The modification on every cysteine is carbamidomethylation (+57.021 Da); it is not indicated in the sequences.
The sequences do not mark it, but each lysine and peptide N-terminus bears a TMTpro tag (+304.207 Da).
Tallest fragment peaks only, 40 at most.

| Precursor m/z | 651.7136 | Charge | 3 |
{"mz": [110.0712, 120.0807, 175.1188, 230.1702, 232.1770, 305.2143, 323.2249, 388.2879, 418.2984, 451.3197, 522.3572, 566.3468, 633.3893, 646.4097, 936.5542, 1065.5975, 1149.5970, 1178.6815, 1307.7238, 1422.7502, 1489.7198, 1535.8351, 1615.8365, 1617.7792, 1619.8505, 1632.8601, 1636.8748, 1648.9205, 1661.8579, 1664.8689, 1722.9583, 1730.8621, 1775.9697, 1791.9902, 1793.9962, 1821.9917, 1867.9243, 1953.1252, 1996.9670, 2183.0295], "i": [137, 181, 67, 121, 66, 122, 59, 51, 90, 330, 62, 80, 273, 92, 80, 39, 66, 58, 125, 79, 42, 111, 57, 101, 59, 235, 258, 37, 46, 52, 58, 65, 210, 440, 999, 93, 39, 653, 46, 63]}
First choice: LIDELENSQKR
Match probability: 0.90
Alternative assignments: none
Modified residues: only the fixed ones
Formula: C72[13C]14H147N19[15N]4O27
Monoisotopic mass: 1952.1188 Da
Mass error: +0.1 ppm
Explained intensity: 26%
Stretches of unproven order: N7-K10
Fragment ions: p 1953.1252, y8 1307.7238, intact tag 305.2143, y10 1535.8351, b3 646.4097, b1 418.2984, y5 936.5542, y9 1422.7502, y1 175.1188, y7 1178.6815, y6 1065.5975

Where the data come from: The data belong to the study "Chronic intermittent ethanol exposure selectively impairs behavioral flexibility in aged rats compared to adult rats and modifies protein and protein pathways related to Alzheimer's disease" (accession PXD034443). The sample was taken from Rattus norvegicus. Sample conditions: material: hippocampus; time: aged (70 weeks old at start); tmt mix: ethanol gavage and water gavage rats; fraction: 2. Protein cleavage by trypsin. The experiment used Q Exactive HF as its mass spectrometer.